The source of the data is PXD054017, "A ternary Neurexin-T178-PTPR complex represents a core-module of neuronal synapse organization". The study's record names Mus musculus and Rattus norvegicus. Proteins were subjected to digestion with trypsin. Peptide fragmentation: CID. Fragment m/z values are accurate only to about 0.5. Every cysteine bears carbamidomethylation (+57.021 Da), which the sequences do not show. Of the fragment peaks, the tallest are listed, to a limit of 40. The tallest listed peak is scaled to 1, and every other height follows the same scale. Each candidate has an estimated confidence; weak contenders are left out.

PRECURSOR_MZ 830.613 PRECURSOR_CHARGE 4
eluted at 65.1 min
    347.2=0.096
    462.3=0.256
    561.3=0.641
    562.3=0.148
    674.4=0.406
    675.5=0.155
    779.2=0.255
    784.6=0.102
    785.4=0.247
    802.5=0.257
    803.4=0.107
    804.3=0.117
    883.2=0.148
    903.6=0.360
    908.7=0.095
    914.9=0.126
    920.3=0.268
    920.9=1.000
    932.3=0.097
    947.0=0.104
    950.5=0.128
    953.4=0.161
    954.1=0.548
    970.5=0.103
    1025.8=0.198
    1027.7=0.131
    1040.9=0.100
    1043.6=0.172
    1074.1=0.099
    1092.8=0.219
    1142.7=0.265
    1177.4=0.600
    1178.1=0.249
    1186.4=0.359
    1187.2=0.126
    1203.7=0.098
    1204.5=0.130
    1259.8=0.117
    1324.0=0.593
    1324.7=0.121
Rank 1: YSSQFGGGSQYAYFHEEDETSFQLVDTAR
Confidence in the match: 0.90
Matched intensity: 46%
Bonds covered: 8 of 28
Stretches of unproven order: Y1-D18, E19-T20, T27-R29
Explained peaks: y3 = 347.2 | y4 = 462.3 | y5 = 561.3 | y6 = 674.4 | y7 = 802.5 | b18++ = 1027.7 | b20++ = 1142.7 | b21++ = 1186.4 | b23++ = 1324.0 | y7-NH3 = 785.4 | b21-H2O++ or b21-NH3++ = 1177.4 | b22++ or y21-H2O++ = 1259.8 | y5 isotope = 562.3 | y6 isotope = 675.5 | y7 isotope = 803.4